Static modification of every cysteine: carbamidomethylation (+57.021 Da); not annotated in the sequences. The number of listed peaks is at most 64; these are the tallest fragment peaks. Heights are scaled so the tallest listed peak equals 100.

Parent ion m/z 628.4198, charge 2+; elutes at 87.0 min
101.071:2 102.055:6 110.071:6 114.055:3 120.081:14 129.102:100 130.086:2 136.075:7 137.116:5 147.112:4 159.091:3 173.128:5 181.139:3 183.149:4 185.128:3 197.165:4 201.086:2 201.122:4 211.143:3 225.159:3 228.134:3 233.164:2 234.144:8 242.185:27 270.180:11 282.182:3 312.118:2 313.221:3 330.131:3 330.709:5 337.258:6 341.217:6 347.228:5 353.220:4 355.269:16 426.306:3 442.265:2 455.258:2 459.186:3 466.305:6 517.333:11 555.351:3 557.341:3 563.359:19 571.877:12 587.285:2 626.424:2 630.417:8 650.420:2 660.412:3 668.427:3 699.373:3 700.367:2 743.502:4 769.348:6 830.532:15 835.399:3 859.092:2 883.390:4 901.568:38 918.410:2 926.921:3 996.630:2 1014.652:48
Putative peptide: LKIASLLGLLSK
Conf.: confident
Modifications: none | Chemical formula: C59H110N14O15 | Monoisotopic mass: 1254.8275 Da | Taxon: Homo sapiens | Stretches of unproven order: G8-L9
Fragment annotation: {"129.10": "y1-H2O", "1014.65": "y10", "901.57": "y9", "242.19": "b2", "563.36": "y11-NH3++", "355.27": "b3", "830.53": "y8", "571.88": "y11++", "517.33": "y5", "234.14": "y2", "630.42": "y6", "337.26": "b3-H2O", "347.23": "y3", "173.13": "int(SL-CO)", "201.12": "int(SL)", "147.11": "y1", "743.50": "y7", "185.13": "int(IA)", "426.31": "b4", "313.22": "int(KIA)", "225.16": "b2-NH3", "626.42": "b6", "130.09": "y1-NH3"}

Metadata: The sample derives from Homo sapiens. The peptides result from digestion with trypsin. Fragmentation type: HCD.